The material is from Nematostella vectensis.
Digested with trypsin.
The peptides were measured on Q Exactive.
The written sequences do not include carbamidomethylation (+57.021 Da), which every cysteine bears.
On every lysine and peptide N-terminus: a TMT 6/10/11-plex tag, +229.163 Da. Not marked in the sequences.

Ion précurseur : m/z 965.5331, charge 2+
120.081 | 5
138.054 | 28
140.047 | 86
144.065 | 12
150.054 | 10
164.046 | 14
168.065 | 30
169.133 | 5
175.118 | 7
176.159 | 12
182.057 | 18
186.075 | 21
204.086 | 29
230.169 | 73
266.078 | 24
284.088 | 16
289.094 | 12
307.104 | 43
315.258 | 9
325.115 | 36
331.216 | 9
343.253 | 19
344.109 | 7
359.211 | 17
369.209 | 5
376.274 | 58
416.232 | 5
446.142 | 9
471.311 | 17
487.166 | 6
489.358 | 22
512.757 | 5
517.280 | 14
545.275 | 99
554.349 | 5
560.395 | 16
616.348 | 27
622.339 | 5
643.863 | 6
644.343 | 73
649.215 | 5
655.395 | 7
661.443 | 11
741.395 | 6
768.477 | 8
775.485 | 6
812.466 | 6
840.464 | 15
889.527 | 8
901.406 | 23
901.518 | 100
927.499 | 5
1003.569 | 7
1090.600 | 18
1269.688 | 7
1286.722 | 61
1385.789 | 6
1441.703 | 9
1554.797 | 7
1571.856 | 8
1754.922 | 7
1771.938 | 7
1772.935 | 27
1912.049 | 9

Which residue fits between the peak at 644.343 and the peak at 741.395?
A gap of 97.052 fits proline (P), residue mass 97.053.

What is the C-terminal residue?
Lysine, i.e. K.

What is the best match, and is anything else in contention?
EGEVPVSNNNTAIK - confident

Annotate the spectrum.
b3 545.275
b4 644.343
tag ion 230.169
y10 1286.722
y1 376.274
a4 616.348
y2 489.358
y8 1090.600
b1 359.211
y3 560.395
b6 840.464
a3 517.280
y4 661.443
a1 331.216
b12 1441.703
y13 1571.856
y6 889.527
y7 1003.569
b13 1554.797
y10-NH3 1269.688
y5 775.485
y11 1385.789
b5 741.395
a6 812.466
y10++ 643.863
b2 416.232
b7 927.499

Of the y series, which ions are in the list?
y1, y2, y3, y4, y5, y6, y7, y8, y10, y11 and y13.

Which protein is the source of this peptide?
Assembly chaperone of rpl4 (NEMVEDRAFT_v1g232429, A7RY37), residues 33 to 46.

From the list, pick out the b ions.
b1, b2, b3, b4, b5, b6, b7, b12 and b13.